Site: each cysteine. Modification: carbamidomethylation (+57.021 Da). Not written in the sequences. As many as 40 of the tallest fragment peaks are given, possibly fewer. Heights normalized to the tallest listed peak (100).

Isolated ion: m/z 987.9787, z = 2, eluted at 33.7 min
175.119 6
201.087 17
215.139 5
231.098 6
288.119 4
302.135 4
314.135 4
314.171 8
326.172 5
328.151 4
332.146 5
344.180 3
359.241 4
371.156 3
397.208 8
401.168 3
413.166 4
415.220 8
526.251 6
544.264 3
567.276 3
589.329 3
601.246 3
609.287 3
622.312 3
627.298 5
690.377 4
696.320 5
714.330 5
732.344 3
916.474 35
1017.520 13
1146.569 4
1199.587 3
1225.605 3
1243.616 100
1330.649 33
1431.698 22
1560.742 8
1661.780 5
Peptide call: AELTETSPETPETTEAIR
Confidence in the match: 99%
Not ruled out: n/a
Molecular formula: C82H135N21O35 | Calculated monoisotopic mass: 1973.9429 Da | Precursor error: -0.0 ppm | Explained intensity: 92% | Backbone bonds with an ion: 13 of 17 | From protein: Epoxide hydrolase EphG (ephG, O33283) | Organism: Mycobacterium tuberculosis | Precursor neutral mass: 1973.943 Da | Residues the ladder does not order: A1-E2, P11-E12, T14-E15, A16-I17
Assigned peaks:
y1 +R: 175.12
y3 +AI: 359.24
y5 +TE: 589.33
y6 +T: 690.38
y8 +PE: 916.47
y9 +T: 1017.52
y10 +E: 1146.57
y11 +P: 1243.62
y11²⁺: 622.31
y12 +S: 1330.65
y13 +T: 1431.70
y14 +E: 1560.74
y15 +T: 1661.78
b2 +AE: 201.09
b3 +L: 314.17
b4 +T: 415.22
b5 +E: 544.26
b7 +TS: 732.34
y11-H2O: 1225.61
b4-H2O: 397.21
b5-H2O: 526.25
b6-H2O: 627.30
b7-H2O: 714.33
LT internal: 215.14
TE internal: 231.10
TEA internal: 302.14
SPE internal: 314.14
ELT-H2O internal: 326.17
PET internal: 328.15
TET internal: 332.15
ELT internal: 344.18

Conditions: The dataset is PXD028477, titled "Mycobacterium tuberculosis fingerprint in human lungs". Organisms in this study: Homo sapiens and Mycobacterium tuberculosis H37Rv. Proof-of-concept study testing whether pulmonary tuberculosis can be diagnosed from exhaled breath condensate (EBC) by detecting Mycobacterium tuberculosis lipids, lipoarabinomannan and proteins. Label-free proteomics compared individual EBCs from smear-positive adult TB patients and culture- or smear-positive children with healthy adults, healthy children and adults with bacterial pneumonia, and followed some children during anti-TB treatment. Protease used: trypsin. What were the spectra measured on? Q Exactive HF-X.